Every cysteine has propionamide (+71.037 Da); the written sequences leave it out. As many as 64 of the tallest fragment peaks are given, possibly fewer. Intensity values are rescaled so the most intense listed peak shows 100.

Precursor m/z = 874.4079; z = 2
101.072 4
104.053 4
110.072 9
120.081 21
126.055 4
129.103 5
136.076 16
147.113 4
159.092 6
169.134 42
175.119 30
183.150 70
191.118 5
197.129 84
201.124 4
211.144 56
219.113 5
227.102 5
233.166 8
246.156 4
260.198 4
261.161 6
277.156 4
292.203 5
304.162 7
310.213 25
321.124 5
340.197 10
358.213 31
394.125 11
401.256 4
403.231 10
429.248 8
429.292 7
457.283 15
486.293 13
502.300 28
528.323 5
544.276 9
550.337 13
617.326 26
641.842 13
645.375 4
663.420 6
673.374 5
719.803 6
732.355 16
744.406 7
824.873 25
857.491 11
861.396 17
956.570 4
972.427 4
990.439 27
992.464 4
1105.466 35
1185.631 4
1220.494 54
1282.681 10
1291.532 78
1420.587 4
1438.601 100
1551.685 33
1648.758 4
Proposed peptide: VPIFADDEEDDVVER
Match confidence: high, 99%
Mods: none
Calculated monoisotopic mass: 1746.7948 Da
Intensity explained: 81%
Assigned peaks: 120.081 immonium F; 169.134 a2; 175.119 y1; 183.150 internal PI-CO; 191.118 internal FA-CO; 197.129 b2; 211.144 internal PI; 219.113 internal FA; 233.166 internal IF-CO; 261.161 internal IF; 292.203 b3-H2O; 304.162 y2; 310.213 b3; 358.213 internal PIF; 403.231 y3; 429.248 internal PIFA; 457.283 b4; 502.300 y4; 528.323 b5; 544.276 internal PIFAD; 617.326 y5; 719.803 y12^2; 732.355 y6; 824.873 y14^2; 861.396 y7; 972.427 y8-H2O; 990.439 y8; 1105.466 y9; 1220.494 y10; 1291.532 y11; 1420.587 y12-H2O; 1438.601 y12; 1551.685 y13

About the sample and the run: The protein sample was treated with trypsin for digestion. Run on Q Exactive.